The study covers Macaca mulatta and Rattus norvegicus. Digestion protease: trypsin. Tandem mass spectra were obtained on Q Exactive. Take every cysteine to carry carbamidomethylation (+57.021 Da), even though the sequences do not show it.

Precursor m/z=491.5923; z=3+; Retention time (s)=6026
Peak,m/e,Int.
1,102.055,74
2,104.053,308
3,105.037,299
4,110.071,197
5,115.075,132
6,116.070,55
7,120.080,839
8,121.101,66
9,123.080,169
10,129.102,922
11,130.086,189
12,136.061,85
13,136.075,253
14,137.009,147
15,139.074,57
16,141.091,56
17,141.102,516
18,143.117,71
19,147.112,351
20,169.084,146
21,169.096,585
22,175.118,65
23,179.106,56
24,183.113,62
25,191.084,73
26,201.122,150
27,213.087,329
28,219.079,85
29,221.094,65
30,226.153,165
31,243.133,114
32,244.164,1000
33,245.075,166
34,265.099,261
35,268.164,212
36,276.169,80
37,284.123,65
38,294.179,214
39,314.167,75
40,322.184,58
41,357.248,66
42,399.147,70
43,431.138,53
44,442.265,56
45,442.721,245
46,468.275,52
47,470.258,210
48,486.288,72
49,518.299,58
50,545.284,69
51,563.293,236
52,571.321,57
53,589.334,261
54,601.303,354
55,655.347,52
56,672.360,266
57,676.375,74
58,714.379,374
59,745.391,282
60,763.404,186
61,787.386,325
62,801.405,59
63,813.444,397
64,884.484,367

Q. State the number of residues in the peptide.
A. Number of residues: 13.

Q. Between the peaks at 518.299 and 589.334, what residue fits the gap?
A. The two peaks differ by 71.035; this matches alanine (A), residue mass 71.037.

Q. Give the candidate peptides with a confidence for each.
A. FKLEAPDADELPK
Posterior probability: 99%

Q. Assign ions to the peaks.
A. [(102.055, "immonium E"), (120.080, "immonium F"), (129.102, "y(1)-H2O"), (130.086, "y(1)-NH3"), (147.112, "y(1)"), (226.153, "y(2)-H2O"), (244.164, "y(2)"), (276.169, "b(2)"), (284.123, "int APD"), (314.167, "int LEA"), (357.248, "y(3)"), (399.147, "int PDAD"), (431.138, "int DADE"), (442.265, "int KLEA"), (442.721, "y(8)++"), (468.275, "y(4)-H2O"), (486.288, "y(4)"), (518.299, "b(4)"), (571.321, "b(5)-H2O"), (589.334, "b(5)"), (672.360, "y(6)"), (787.386, "y(7)"), (801.405, "b(7)")]

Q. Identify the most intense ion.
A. It is y(2) at m/z 244.164: the last 2 residues (PK), charge 1+.

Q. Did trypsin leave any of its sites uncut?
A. Cleavage was missed after K2, for a total of 1.

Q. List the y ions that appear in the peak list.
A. y1, y2, y3, y4, y6, y7 and y8.

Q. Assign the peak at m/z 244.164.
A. mz=244.164; ion=y(2); description=the last 2 residues (PK), charge 1+